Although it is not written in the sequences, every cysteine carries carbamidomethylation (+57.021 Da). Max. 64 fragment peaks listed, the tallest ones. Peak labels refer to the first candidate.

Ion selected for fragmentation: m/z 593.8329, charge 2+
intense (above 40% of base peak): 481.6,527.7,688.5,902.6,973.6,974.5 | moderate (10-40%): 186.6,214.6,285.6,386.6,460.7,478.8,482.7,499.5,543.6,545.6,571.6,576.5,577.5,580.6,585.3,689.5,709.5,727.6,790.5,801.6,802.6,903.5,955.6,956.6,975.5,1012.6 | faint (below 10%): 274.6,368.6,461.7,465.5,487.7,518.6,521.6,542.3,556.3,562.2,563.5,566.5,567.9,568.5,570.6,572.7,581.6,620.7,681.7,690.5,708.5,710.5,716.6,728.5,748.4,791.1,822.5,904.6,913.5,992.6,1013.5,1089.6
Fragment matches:
* 386.6 = b4
* 460.7 = y3
* 461.7 = y3 M+1
* 487.7 = y8²⁺
* 499.5 = b5
* 570.6 = a6
* 580.6 = b6-H2O
* 585.3 = prec-H2O²⁺
* 688.5 = y5
* 689.5 = y5 M+1
* 709.5 = b7-H2O
* 727.6 = b7
* 728.5 = b7 M+1
* 801.6 = y6
* 802.6 = y6 M+1
* 902.6 = y7
* 903.5 = y7 M+1
* 913.5 = b8
* 955.6 = y8-H2O
* 956.6 = y8-H2O M+1
* 973.6 = y8
* 974.5 = y8 M+1
* 1012.6 = b9
* 1013.5 = b9 M+1
Best match: NVATIVEWVR, confident, 99%
Modified residues: none | Calculated monoisotopic mass: 1185.6506 Da | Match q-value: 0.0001 | From protein: Adenylate kinase isoenzyme 6 homolog (CHLRE_02g081550v5, A8I7Y8)

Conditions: The sample was sourced from Chlamydomonas reinhardtii. Sample details: run type: fraction series; material: whole cells; fraction: 50. Peptides were produced with trypsin as the protease. Fragmentation type: CID. Fragment masses are of low resolution, good to about 0.5 m/z.